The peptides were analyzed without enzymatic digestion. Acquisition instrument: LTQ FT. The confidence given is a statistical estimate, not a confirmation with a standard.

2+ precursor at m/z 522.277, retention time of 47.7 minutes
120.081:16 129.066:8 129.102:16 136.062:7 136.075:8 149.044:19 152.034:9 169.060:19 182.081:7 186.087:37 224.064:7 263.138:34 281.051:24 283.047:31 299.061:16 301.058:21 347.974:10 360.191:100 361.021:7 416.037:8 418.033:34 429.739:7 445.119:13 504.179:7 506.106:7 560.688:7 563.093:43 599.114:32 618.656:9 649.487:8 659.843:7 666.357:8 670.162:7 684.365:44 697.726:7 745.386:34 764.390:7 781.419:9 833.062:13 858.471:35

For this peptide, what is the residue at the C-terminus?
Phenylalanine (F)

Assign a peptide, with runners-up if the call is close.
GQIEKQPPF [99%]

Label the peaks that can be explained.
120.081 = Imm-F, 169.060 = b2-NH3, 186.087 = b2, 263.138 = y2, 360.191 = y3, 429.739 = y7++, 666.357 = b6-H2O, 684.365 = b6, 745.386 = y6, 764.390 = b7-NH3, 781.419 = b7, 858.471 = y7